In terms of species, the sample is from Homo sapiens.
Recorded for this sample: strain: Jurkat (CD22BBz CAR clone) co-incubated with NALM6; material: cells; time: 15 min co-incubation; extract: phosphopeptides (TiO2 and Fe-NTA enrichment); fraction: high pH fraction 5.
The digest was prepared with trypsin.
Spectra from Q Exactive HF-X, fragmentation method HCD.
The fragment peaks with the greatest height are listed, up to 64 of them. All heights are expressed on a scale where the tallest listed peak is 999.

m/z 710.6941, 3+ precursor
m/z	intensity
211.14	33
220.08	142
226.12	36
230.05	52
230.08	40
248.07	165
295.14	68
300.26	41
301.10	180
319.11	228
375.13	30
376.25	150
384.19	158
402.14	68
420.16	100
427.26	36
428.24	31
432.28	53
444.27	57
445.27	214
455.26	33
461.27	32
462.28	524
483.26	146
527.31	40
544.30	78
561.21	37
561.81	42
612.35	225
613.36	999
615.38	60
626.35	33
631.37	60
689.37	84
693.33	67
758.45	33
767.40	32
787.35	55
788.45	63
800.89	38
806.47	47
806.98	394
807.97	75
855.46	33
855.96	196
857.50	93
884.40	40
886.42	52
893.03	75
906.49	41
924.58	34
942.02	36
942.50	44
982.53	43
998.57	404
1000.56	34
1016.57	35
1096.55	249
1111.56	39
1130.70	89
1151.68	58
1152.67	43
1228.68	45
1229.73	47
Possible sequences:
#1 C(+57.02)SATPSAQVK(+4.03)PIVSAS(+79.97)PPSR(+6.02)	strong
#2 C(+57.02)SATPSAQVK(+4.03)PIVS(+79.97)ASPPSR(+6.02)	very weak
Modified residues: carbamidomethylation on C1, a SILAC label on K10, phosphorylation on S16 and a heavy SILAC label on R20
Molecular formula: C80[13C]6H143[2H]4N26O32PS
Precursor error: +0.9 ppm
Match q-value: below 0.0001
Protein: RNA-binding protein 33 (RBM33, Q96EV2)
Residues: 726-745
Precursor neutral mass: 2129.060 Da
Order not fixed by the main ion series: C1-S2, P5-V9, P11-I12, S14-S16, P17-R20
Assigned peaks (best match):
m/z 211.14: int. PI
m/z 220.08: a2
m/z 248.07: b2
m/z 301.10: b3-18
m/z 319.11: b3
m/z 384.19: int. PSAQ
m/z 402.14: b4-18
m/z 420.16: b4
m/z 444.27: y4-18
m/z 462.28: y4
m/z 483.26: int. PSAQV
m/z 615.38: y12-98(2+)
m/z 689.37: y7-98
m/z 758.45: y15-98(2+)
m/z 787.35: y7
m/z 788.45: y8-98
m/z 806.98: y16-98(2+)
m/z 855.96: y16(2+)
m/z 857.50: y17-98(2+)
m/z 884.40: b9-18
m/z 886.42: y8
m/z 893.03: y18-98(2+)
m/z 906.49: y17(2+)
m/z 942.02: y18(2+)
m/z 998.57: y10-98
m/z 1096.55: y10
m/z 1130.70: y11-98
m/z 1228.68: y11